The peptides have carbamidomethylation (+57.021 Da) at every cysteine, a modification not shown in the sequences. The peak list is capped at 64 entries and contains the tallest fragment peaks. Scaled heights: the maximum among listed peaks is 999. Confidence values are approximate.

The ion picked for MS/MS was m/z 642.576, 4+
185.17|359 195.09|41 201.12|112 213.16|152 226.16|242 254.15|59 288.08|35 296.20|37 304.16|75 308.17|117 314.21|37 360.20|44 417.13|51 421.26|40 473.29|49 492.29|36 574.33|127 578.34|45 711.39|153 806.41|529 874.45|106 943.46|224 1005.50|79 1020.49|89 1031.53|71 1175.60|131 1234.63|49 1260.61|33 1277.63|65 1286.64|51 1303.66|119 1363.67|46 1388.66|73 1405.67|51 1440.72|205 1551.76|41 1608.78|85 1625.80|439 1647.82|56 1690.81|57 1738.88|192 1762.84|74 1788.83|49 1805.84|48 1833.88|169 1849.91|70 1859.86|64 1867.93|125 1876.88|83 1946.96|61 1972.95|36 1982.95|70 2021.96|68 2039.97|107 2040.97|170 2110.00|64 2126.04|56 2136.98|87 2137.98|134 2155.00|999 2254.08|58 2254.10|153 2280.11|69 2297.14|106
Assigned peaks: 360.20 is y(3) +GQR, 473.29 is y(4) +L, 574.33 is y(5) +T, 711.39 is y(6) +H, 874.45 is y(7) +Y, 1005.50 is y(8) +M, 1175.60 is y(10) +GL, 1303.66 is y(11) +Q, 1440.72 is y(12) +H, 1625.80 is y(14) +GQ, 1738.88 is y(15) +I, 1867.93 is y(16) +E, 1982.95 is y(17) +D, 2039.97 is y(18) +G, 1020.49 is y(18)++, 2155.00 is y(19) +D, 2254.08 is y(20) +V, 213.16 is b(2) +IV, 314.21 is b(3) +T, 1286.64 is y(11)-NH3, 1551.76 is y(13)-NH3, 1608.78 is y(14)-NH3, 1849.91 is y(16)-H2O, 2021.96 is y(18)-H2O, 2136.98 is y(19)-H2O, 2137.98 is y(19)-NH3, 296.20 is b(3)-H2O, 185.17 is a(2), 201.12 is internal VT, 288.08 is internal DGD, 417.13 is internal DGDE, 2040.97 is y(18) isotope
Interpretation: IVTVDGDEIGQHQGLMYHTLGQR
How sure: 90%
Modifications: none
Calculated monoisotopic mass: 2566.2598 Da
Matched intensity: 61%
Backbone bonds with an ion: 17 of 22
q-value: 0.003
Taxon: Enterobacter cloacae
Residues whose order the peaks leave open: I1-V2, G10-Q11, G14-L15, G21-R23

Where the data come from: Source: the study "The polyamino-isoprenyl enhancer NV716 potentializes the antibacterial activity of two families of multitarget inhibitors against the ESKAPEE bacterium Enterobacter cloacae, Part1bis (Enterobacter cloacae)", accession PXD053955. Derived from Enterobacter cloacae. Sample conditions: strain: ATCC 23355; material: cell lysate; extract: streptavidin enrichment of click-labelled proteins. The digest was prepared with trypsin. The data come from Q Exactive Plus. Fragments with a clear isotope pattern were recalculated as singly charged ions.